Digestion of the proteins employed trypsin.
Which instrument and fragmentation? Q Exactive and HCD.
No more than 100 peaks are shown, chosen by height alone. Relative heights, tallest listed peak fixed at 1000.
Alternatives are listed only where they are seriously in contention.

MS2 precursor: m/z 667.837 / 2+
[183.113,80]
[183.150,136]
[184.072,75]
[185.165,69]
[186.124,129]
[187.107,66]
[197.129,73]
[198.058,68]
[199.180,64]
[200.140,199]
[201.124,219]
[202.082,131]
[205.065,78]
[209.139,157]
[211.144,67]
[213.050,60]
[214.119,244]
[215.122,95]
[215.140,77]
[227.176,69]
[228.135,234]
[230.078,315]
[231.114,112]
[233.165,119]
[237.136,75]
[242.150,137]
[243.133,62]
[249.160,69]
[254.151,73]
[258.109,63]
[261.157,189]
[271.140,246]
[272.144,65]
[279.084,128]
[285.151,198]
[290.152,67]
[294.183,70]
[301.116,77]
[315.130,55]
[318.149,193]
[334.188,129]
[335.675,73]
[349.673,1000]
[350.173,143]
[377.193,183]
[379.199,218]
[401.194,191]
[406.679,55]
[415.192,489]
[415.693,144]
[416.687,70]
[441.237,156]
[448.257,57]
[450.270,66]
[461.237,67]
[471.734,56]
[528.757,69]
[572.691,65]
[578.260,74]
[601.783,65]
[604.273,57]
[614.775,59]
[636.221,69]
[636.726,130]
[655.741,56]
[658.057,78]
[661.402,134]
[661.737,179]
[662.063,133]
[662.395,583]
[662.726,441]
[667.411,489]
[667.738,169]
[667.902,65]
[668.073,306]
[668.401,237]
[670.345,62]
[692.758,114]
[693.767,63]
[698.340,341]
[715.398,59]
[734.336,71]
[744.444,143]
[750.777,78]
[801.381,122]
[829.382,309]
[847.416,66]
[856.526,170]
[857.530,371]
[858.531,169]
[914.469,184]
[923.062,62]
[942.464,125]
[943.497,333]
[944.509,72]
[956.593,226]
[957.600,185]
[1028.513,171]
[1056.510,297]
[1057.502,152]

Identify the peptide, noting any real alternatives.
* RFHQEMLNLF [0.95]

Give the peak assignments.
  349.673 b(5)++
  350.173 b(5)++ isotope
  406.679 b(6)-NH3++
  415.192 b(6)++
  415.693 b(6)++ isotope
  441.237 b(3)
  471.734 b(7)++
  528.757 b(8)++
  670.345 a(5)
  698.340 b(5)
  801.381 a(6)
  829.382 b(6)
  914.469 a(7)
  942.464 b(7)
  1028.513 a(8)
  1056.510 b(8)

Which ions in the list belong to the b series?
b3, b5, b6, b7 and b8.

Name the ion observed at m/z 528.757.
Ion b(8)++ is the peak at m/z 528.757: the first 8 residues (RFHQEMLN), charge 2+.

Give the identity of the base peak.
What appears at m/z 349.673 is b(5)++, namely the first 5 residues (RFHQE), charge 2+.